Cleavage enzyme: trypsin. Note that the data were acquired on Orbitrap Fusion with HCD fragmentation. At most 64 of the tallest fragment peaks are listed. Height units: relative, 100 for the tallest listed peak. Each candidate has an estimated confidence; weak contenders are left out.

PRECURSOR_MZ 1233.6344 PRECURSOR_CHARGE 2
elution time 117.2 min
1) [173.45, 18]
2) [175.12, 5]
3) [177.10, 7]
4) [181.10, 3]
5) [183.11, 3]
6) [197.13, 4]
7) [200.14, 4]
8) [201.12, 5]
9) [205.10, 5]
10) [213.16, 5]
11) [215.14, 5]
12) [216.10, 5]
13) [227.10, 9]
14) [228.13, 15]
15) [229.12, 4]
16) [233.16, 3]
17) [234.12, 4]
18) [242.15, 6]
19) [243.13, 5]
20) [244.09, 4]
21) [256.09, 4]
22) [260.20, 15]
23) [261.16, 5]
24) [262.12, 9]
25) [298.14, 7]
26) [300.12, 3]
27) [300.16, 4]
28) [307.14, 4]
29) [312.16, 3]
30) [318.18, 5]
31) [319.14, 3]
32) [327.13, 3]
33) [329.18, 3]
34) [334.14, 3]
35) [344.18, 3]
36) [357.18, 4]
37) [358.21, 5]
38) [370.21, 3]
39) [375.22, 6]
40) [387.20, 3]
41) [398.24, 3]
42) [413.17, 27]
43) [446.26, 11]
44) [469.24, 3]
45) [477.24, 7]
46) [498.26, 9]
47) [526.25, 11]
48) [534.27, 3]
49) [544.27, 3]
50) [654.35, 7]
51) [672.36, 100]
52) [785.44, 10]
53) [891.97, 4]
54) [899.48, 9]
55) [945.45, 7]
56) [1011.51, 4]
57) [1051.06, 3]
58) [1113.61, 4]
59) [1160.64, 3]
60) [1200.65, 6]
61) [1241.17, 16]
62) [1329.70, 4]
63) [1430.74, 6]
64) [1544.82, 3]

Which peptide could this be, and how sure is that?
GFINFNTELTESTLNIPEADLK [probable]

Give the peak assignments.
| m/z | ion |
|---|---|
| 177.10 | a2+ |
| 197.13 | internal LT-H2O |
| 200.14 | internal IN-CO |
| 201.12 | internal DL-CO |
| 205.10 | b2+ |
| 215.14 | internal LT |
| 216.10 | internal NT |
| 227.10 | internal PE |
| 228.13 | internal IN |
| 229.12 | internal DL |
| 233.16 | internal FI-CO |
| 234.12 | internal NF-CO |
| 243.13 | internal EL |
| 260.20 | y2+ |
| 261.16 | internal FI |
| 262.12 | internal NF |
| 298.14 | internal PEA |
| 300.16 | internal ADL |
| 318.18 | b3+ |
| 329.18 | internal TLN |
| 344.18 | internal TEL |
| 375.22 | y3+ |
| 413.17 | internal PEAD |
| 446.26 | y4+ |
| 526.25 | internal PEADL |
| 654.35 | y6-H2O+ |
| 672.36 | y6+ |
| 785.44 | y7+ |
| 899.48 | y8+ |
| 1113.61 | y10+ |
| 1200.65 | y11+ |
| 1329.70 | y12+ |
| 1430.74 | y13+ |

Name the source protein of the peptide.
TIGR03545 family protein (HMPREF0397_0789, D5RC54), residues 354 to 375.

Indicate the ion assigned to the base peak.
mz=672.36; ion=y6+; description=the last 6 residues (PEADLK), charge 1+

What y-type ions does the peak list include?
y2, y3, y4, y6, y7, y8, y10, y11, y12 and y13.